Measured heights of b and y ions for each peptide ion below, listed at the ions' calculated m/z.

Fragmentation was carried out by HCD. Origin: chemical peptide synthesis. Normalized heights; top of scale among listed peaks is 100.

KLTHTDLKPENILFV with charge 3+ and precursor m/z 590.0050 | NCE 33
118.086 54 y1
242.186 5 b2
265.155 100 y2
343.234 6 b3
348.687 2 b6^2+
378.239 2 y3
405.229 1 b7^2+
480.293 11 b4
517.803 2 b9^2+
582.325 9 b10^2+
639.346 24 b11^2+
695.888 51 b12^2+
713.390 5 y12^2+
752.430 25 b13^2+
809.452 11 b7
820.456 4 y14^2+
825.964 5 b14^2+
937.547 12 b8

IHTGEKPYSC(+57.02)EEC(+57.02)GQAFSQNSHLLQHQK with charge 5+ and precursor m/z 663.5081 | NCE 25
147.113 5 y1
251.150 26 b2
275.171 6 y2
352.198 2 b3
412.230 8 y3
440.565 3 y11^3+
463.740 4 b8^2+
477.878 3 b12^3+
489.588 8 y12^3+
495.778 2 y8^2+
507.256 4 b9^2+
538.262 7 b5
540.289 5 y4
552.799 6 y9^2+
587.271 13 b10^2+
592.915 2 b15^3+
616.594 9 b16^3+
616.828 9 y10^2+
628.304 4 y16^3+
651.793 27 b11^2+
653.373 4 y5
660.344 75 y11^2+
666.357 3 b6
714.332 2 y18^3+
716.314 47 b12^2+
733.879 95 y12^2+
766.457 4 y6
769.397 100 y13^2+
796.329 22 b13^2+
861.937 10 y15^2+
888.869 18 b15^2+
924.388 12 b16^2+
941.952 2 y16^2+
990.548 3 y8
1104.591 3 y9

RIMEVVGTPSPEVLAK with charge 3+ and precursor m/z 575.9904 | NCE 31
147.113 9 y1
201.120 2 b3^2+
218.150 8 y2
315.176 3 b5^2+
328.703 14 y6^2+
331.234 8 y3
364.710 6 b6^2+
401.233 3 b3
420.745 46 y8^2+
430.302 7 y4
530.276 46 b4
629.344 100 b5
656.398 62 y6
728.412 48 b6
743.430 27 y7
785.431 58 y15^2+
785.434 58 b7
840.483 85 y8
886.482 33 b8
998.552 17 y10

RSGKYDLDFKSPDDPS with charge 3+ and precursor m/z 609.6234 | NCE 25
106.050 1 y1
203.103 86 y2
296.664 1 b5^2+
318.130 7 y3
354.177 12 b6^2+
410.719 8 b7^2+
429.257 2 b4
468.233 22 b8^2+
530.209 4 y5
541.767 5 b9^2+
592.320 3 b5
605.814 13 b10^2+
617.241 5 y6
649.330 13 b11^2+
697.857 2 b12^2+
707.347 4 b6
745.336 3 y7
755.370 23 b13^2+
812.884 100 b14^2+
820.431 2 b7
892.405 7 y8
935.458 8 b8
1007.432 5 y9
1082.526 1 b9
1120.516 2 y10

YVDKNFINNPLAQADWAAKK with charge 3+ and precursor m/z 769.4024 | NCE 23
147.113 46 y1
263.139 32 b2
275.208 13 y2
346.245 8 y3
378.166 9 b3
417.282 9 y4
459.246 12 y8^2+
494.764 16 y9^2+
497.753 9 b8^2+
506.261 10 b4
554.775 83 b9^2+
599.833 97 y11^2+
603.301 34 b10^2+
620.304 11 b5
656.854 35 y12^2+
659.843 22 b11^2+
695.362 19 b12^2+
713.875 31 y13^2+
718.388 33 y6
767.372 22 b6
789.425 53 y7
843.952 18 y15^2+
852.423 25 b15^2+
880.456 26 b7
900.973 55 y16^2+
917.484 75 y8
965.021 12 y17^2+
988.521 100 y9
994.499 28 b8
1022.534 69 y18^2+
1101.605 23 y10
1108.542 67 b9
1198.658 38 y11

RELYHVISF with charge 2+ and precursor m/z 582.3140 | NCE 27
166.086 11 y1
253.118 17 y2
350.182 70 b5^2+
366.202 6 y3
399.716 100 b6^2+
456.259 46 b7^2+
499.775 30 b8^2+
562.298 9 b4
602.330 3 y5
699.357 31 b5
798.426 29 b6
911.510 8 b7

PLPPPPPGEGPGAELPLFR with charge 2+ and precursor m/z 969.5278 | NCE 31
175.119 2 y1
211.144 13 b2
308.197 4 b3
405.250 4 b4
502.302 1 b5
532.324 3 y4
645.408 4 y5
670.354 8 y13^2+
718.880 39 y14^2+
767.407 100 y15^2+
774.451 1 y6
815.933 47 y16^2+
864.459 95 y17^2+
999.562 2 y9
1056.584 5 y10
1242.648 1 y12
1339.700 7 y13
1436.753 8 y14
1533.806 14 y15
1630.859 7 y16
1727.911 1 y17

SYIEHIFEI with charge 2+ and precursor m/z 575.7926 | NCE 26
132.102 67 y1
251.103 51 b2
261.145 11 y2
364.187 6 b3
510.245 13 b8^2+
630.288 21 b5
658.356 7 y5
743.372 45 b6
787.398 18 y6
890.441 56 b7
900.483 72 y7
1019.483 100 b8